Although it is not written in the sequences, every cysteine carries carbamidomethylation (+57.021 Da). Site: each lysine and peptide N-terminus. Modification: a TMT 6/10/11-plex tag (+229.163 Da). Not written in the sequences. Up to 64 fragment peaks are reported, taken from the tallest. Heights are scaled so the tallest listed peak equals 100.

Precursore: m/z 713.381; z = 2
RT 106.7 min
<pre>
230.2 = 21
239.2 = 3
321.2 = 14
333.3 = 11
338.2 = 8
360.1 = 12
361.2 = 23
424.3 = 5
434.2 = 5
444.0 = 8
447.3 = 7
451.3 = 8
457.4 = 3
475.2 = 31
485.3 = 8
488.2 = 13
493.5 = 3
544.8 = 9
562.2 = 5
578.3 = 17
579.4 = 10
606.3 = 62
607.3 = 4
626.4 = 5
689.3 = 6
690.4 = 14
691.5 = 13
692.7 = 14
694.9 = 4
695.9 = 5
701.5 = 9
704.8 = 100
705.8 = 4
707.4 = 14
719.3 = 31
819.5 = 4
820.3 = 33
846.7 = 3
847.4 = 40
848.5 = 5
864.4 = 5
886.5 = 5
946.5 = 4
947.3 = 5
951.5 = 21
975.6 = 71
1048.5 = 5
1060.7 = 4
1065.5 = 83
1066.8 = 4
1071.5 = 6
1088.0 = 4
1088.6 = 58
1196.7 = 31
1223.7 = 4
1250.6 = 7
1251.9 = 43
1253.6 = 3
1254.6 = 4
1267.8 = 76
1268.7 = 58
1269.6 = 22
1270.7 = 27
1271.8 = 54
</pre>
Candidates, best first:
- MNMLQQIYR | firm
Modified residues: only the fixed ones; Matched intensity: 58%; Backbone bonds with an ion: 7 of 8; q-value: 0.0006; Organism: Paratrimastix pyriformis; Observed mass: 1424.747 Da
Peak labels:
  338.2 y_2
  451.3 y_3
  707.4 y_5
  820.3 y_6
  951.5 y_7
  1065.5 y_8
  361.2 b_1
  475.2 b_2
  606.3 b_3
  719.3 b_4
  847.4 b_5
  975.6 b_6
  1088.6 b_7
  321.2 y_2-NH3
  434.2 y_3-NH3
  562.2 y_4-NH3
  689.3 y_5-H2O
  690.4 y_5-NH3
  1048.5 y_8-NH3
  701.5 b_4-H2O
  1071.5 b_7-NH3
  333.3 a_1
  447.3 a_2
  578.3 a_3
  819.5 a_5
  1223.7 a_8
  704.8 precursor-H2O++
  607.3 b_3 isotope
  848.5 b_5 isotope

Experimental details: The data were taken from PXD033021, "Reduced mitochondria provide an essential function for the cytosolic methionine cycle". This sample is of Paratrimastix pyriformis origin. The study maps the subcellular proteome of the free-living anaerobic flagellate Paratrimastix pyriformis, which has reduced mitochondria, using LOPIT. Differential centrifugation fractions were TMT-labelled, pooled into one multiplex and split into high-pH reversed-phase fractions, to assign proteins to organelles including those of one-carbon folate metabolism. Sample conditions: material: cells; tmt channels: differential centrifugation subcellular fractions (LOPIT). Peptides were produced with trypsin as the protease. Spectra were acquired by CID fragmentation; the instrument was Orbitrap Fusion. Fragment tolerance: 0.5 m/z.